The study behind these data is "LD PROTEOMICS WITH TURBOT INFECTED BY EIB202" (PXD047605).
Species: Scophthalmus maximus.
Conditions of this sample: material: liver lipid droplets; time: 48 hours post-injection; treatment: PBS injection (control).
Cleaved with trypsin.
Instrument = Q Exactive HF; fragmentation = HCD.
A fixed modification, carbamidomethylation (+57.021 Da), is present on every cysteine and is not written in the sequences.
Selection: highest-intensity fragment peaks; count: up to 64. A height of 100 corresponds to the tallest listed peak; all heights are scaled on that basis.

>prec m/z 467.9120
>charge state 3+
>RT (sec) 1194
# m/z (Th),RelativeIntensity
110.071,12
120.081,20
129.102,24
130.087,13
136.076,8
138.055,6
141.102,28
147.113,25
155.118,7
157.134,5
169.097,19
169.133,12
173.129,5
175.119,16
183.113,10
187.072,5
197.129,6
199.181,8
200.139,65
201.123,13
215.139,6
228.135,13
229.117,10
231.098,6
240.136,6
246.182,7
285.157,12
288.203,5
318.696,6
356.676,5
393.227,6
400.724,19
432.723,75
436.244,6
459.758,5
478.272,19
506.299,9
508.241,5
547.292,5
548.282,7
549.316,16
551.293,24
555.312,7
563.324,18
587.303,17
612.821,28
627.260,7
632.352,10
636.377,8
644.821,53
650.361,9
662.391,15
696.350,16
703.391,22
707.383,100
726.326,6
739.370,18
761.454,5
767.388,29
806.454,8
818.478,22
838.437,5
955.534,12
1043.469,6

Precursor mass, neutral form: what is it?
1400.714 Da, calculated as (m/z − 1.00728) × 3.

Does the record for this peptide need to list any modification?
Yes, the peptide bears oxidation on M4.

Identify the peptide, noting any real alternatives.
LDAM[Oxidation]HGVVGPYVK
Match confidence: 99%
Competing matches: none close

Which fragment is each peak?
110.071 (imm H), 129.102 (y1-H2O), 130.087 (y1-NH3), 136.076 (imm Y), 147.113 (y1), 201.123 (a2), 229.117 (b2), 246.182 (y2), 393.227 (HGVV internal), 478.272 (y9 2+), 506.299 (y4), 555.312 (y11-CH4SO 2+), 563.324 (y5), 587.303 (y11 2+), 612.821 (y12-CH4SO 2+), 644.821 (y12 2+), 662.391 (y6), 761.454 (y7), 818.478 (y8), 955.534 (y9)
Likely interfering peptide: APAM[Oxidation]FNIR (2+), giving 169.097 (b2), 175.119 (y1), 240.136 (b3), 288.203 (y2), 549.316 (y4), 696.350 (y5), 767.388 (y6)